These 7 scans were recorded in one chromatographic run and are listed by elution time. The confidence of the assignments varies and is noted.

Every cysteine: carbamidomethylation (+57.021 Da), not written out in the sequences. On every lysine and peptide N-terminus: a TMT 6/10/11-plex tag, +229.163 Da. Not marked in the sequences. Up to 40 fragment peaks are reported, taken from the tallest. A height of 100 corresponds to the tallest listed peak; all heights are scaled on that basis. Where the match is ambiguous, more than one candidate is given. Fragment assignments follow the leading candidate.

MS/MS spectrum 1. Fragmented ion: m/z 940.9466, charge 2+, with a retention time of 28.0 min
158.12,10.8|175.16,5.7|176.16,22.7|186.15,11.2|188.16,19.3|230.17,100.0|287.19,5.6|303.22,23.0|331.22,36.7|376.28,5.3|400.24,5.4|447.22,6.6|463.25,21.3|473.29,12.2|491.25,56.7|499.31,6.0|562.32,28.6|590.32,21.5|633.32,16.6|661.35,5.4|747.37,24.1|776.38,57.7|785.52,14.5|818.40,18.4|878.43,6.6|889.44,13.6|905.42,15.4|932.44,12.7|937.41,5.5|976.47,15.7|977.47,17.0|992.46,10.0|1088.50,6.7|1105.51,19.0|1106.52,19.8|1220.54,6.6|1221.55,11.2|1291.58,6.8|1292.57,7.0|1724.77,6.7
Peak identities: {"376.28": "y1+", "473.29": "y2+", "633.32": "y3+", "747.37": "y4+", "818.40": "y5+", "889.44": "y6+", "976.47": "y7+", "1105.51": "y8+", "1220.54": "y9+", "1291.58": "y10+", "331.22": "b1+", "491.25": "b2+", "590.32": "b3+", "661.35": "b4+", "776.38": "b5+", "905.42": "b6+", "992.46": "b7+", "303.22": "a1+", "463.25": "a2+", "562.32": "a3+", "932.44": "parent-NH3++", "230.17": "intact tag", "977.47": "y7+ isotope", "1106.52": "y8+ isotope", "1292.57": "y10+ isotope"}
Top candidate: TCVADESAANCD(-h2o)K
Probability: 90%

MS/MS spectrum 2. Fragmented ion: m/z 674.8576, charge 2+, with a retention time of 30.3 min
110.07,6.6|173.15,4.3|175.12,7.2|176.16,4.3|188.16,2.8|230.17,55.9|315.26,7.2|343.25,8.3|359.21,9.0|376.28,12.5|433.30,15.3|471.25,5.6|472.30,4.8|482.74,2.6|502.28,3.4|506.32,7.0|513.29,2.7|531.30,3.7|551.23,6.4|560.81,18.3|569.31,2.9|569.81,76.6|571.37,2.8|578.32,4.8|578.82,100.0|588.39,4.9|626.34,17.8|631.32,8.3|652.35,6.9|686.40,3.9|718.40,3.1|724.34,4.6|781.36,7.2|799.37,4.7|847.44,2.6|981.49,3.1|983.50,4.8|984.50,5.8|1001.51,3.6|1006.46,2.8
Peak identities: {"175.12": "y1+", "502.28": "y5+", "631.32": "y6+", "1006.46": "y9+", "343.25": "b1+", "506.32": "b2+", "718.40": "b4+", "847.44": "b5+", "315.26": "a1+", "230.17": "intact tag"}
Top candidate: IYPDEAAANR
Probability: 75%

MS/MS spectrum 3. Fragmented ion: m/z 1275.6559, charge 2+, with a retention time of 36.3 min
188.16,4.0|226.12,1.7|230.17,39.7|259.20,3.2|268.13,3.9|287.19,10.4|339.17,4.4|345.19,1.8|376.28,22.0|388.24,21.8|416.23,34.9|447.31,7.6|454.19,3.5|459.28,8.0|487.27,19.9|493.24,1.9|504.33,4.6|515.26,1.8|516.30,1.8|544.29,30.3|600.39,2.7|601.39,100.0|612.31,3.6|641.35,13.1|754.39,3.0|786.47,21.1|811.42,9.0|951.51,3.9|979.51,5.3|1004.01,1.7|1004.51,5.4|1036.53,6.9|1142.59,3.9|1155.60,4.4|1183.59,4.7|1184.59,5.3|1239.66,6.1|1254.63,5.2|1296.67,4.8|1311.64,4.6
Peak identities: {"376.28": "y1+", "447.31": "y2+", "504.33": "y3+", "601.39": "y4+", "786.47": "y6+", "1142.59": "y10+", "1239.66": "y11+", "1296.67": "y12+", "1004.01": "y20++", "287.19": "b1+", "416.23": "b2+", "487.27": "b3+", "544.29": "b4+", "641.35": "b5+", "754.39": "b6+", "811.42": "b7+", "979.51": "b9+", "1036.53": "b10+", "1183.59": "b11+", "1254.63": "b12+", "259.20": "a1+", "388.24": "a2+", "459.28": "a3+", "516.30": "a4+", "951.51": "a9+", "1155.60": "a11+", "226.12": "internal-QP", "268.13": "internal-GPP(ox)", "339.17": "internal-AGPP(ox)", "454.19": "internal-PP(ox)GAD", "493.24": "internal-PP(ox)GPAG", "230.17": "intact tag", "1184.59": "b11+ isotope"}
Top candidate: GEAGPP(ox)GPAGFAGPP(ox)GADGQPGAK
Probability: 75%

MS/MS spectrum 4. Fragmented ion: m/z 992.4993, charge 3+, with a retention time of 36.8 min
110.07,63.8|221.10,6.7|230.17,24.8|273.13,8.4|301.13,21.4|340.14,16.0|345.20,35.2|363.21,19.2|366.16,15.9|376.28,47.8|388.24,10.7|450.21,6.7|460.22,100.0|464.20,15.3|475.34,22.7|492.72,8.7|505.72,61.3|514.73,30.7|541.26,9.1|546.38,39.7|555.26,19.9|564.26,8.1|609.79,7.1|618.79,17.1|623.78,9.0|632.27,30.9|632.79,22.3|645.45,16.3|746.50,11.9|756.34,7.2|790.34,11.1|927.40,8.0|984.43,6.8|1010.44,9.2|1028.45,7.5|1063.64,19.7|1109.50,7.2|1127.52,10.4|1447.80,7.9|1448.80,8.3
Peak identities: {"376.28": "y1+", "475.34": "y2+", "546.38": "y3+", "645.45": "y4+", "746.50": "y5+", "1063.64": "y8+", "1447.80": "y12+", "345.20": "b1+", "460.22": "b2+", "632.27": "b4+", "790.34": "b6+", "927.40": "b7+", "464.20": "b7++", "1028.45": "b8+", "514.73": "b8++", "1127.52": "b9+", "564.26": "b9++", "632.79": "b10++", "1010.44": "b8-H2O+", "505.72": "b8-H2O++", "1109.50": "b9-H2O+", "555.26": "b9-H2O++", "623.78": "b10-H2O++", "756.34": "b12-NH3++", "273.13": "internal-HY-CO", "301.13": "internal-HY", "110.07": "Imm-H", "230.17": "intact tag", "1448.80": "y12+ isotope"}
Top candidate: DN(deam)GDGTHTVHYTPATDGPYTVAVK
Probability: 99%

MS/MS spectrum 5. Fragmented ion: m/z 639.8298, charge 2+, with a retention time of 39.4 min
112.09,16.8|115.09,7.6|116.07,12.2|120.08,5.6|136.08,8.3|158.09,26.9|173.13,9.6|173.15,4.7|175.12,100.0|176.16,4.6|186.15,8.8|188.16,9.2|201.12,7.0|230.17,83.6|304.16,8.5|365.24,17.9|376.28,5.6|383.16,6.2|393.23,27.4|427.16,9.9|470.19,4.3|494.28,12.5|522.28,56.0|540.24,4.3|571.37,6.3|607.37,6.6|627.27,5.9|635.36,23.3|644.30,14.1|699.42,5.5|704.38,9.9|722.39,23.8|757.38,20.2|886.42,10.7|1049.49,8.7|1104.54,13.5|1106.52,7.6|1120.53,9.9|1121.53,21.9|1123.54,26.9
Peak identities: {"175.12": "y1+", "644.30": "y6+", "757.38": "y7+", "886.42": "y8+", "393.23": "b1+", "522.28": "b2+", "635.36": "b3+", "722.39": "b4+", "1104.54": "b8+", "158.09": "y1-NH3+", "427.16": "y4-NH3+", "540.24": "y5-NH3+", "627.27": "y6-NH3+", "704.38": "b4-H2O+", "365.24": "a1+", "494.28": "a2+", "607.37": "a3+", "173.13": "internal-IS-CO", "201.12": "internal-IS", "383.16": "internal-ID(-h2o)GD", "112.09": "Imm-R-NH3", "136.08": "Imm-Y", "230.17": "intact tag"}
Top candidate: YEISID(-h2o)GDR
Probability: 45%
Other possibilities: YEISIDGD(-h2o)R, probability 45%
Too few site-determining ions to place the modification firmly.

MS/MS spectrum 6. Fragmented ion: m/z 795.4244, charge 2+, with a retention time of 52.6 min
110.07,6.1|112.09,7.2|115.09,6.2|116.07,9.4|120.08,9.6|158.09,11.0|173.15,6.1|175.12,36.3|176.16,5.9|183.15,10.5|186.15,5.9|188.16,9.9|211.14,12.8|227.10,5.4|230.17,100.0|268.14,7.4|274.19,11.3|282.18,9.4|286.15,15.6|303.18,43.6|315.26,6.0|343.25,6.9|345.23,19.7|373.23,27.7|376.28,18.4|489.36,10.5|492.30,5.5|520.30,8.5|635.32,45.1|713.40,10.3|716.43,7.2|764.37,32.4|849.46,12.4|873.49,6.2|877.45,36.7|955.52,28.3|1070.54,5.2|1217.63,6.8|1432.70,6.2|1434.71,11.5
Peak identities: no ion series assigned
Top candidate: unknown

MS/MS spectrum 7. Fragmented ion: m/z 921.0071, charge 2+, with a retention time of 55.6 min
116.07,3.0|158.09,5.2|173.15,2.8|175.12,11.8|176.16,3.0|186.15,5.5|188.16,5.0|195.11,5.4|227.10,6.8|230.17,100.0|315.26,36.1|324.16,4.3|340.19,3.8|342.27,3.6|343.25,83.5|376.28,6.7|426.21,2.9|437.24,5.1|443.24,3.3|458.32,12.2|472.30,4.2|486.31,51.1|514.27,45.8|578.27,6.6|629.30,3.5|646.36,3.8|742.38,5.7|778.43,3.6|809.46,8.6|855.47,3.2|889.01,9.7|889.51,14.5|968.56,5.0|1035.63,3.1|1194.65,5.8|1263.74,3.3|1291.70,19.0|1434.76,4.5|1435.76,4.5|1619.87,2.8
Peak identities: {"175.12": "y1+", "578.27": "y5+", "343.25": "b1+", "486.31": "b2+", "809.46": "b5+", "1035.63": "b7+", "1263.74": "b9+", "158.09": "y1-NH3+", "443.24": "y4-CH4SO+", "514.27": "y5-CH4SO+", "629.30": "y6-CH4SO+", "742.38": "y7-CH4SO+", "855.47": "y8-CH4SO+", "968.56": "y9-CH4SO+", "1194.65": "y11-CH4SO+", "1291.70": "y12-CH4SO+", "1434.76": "y13-CH4SO+", "315.26": "a1+", "458.32": "a2+", "889.01": "parent-CH4SO++", "195.11": "internal-PP", "227.10": "internal-PE", "324.16": "internal-PPE", "340.19": "internal-PEL", "437.24": "internal-PPEL", "230.17": "intact tag", "889.51": "parent-CH4SO++ isotope", "1435.76": "y13-CH4SO+ isotope"}
Top candidate: LE(me)PPELILDANM(ox)AR
Probability: 35%

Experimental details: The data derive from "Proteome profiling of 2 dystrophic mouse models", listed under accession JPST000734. The sample under study is from Mus musculus. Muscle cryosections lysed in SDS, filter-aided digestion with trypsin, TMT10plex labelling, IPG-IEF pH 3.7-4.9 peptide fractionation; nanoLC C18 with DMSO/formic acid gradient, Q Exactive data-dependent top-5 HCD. Sample details: strain: C57BL/6 background; material: tibialis anterior muscle; health: mixed: healthy and Duchenne muscular dystrophy models; time: 80 weeks of age; multiplexed genotypes: wild type, mdx, mdx52 (3 mice each); fraction: IEF fraction 35. The protease here was trypsin. MS2 spectra: HCD, acquired on Q Exactive.